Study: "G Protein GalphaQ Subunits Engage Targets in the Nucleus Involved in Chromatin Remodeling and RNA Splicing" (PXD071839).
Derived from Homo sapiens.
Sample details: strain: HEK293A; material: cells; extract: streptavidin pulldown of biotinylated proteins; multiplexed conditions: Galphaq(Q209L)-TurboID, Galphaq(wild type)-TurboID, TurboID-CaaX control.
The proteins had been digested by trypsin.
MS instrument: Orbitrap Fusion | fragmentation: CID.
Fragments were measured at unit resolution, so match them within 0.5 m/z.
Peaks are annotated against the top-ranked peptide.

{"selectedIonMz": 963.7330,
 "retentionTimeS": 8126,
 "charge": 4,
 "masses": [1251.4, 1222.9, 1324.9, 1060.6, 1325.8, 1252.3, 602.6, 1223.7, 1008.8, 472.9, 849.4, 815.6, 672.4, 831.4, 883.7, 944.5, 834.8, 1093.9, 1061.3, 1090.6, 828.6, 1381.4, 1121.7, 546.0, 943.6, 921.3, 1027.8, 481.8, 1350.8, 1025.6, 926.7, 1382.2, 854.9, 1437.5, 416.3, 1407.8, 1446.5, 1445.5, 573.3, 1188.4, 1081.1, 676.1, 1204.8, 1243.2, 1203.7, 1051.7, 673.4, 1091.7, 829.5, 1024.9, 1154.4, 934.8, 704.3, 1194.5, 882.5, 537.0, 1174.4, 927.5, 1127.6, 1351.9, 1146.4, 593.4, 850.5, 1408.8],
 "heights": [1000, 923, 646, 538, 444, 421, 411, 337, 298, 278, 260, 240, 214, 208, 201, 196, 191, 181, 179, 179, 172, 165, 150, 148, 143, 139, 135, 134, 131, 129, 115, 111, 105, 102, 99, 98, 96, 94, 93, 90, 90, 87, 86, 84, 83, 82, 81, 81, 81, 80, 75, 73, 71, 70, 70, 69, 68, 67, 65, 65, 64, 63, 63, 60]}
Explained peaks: 573.3 y5 | 672.4 y6 +V | 828.6 y8 +GV | 943.6 y9 +D | 1146.4 y20^2+ | 1174.4 y21^2+ +G | 1222.9 y22^2+ +P | 1251.4 y23^2+ +G | 834.8 y23^3+ | 1324.9 y24^2+ +F | 849.4 b5 | 1090.6 b7 +IQ | 1203.7 b8 +L | 602.6 b8^2+ | 1350.8 b9 +F | 676.1 b9^2+ | 1407.8 b10 +G | 704.3 b10^2+ | 1127.6 b28^3+ | 1194.5 b30^3+ +VT | 831.4 b5-H2O | 944.5 b6-H2O | 673.4 y6 isotope | 829.5 y8 isotope | 850.5 b5 isotope | 1091.7 b7 isotope | 1351.9 b9 isotope | 1408.8 b10 isotope
Interpretation: [TMTpro]-LDDNSIQLFGPGIQ[Deamidated]PHHC[Carbamidomethyl]DLTNMDGVVTVTPR (0.55); [TMTpro]-LDDNSIQLFGPGIQPHHC[Carbamidomethyl]DLTN[Deamidated]MDGVVTVTPR (0.30); something else (0.15)
Source protein: Afadin (AFDN, P55196) | Location: 433-464 | Organism: Homo sapiens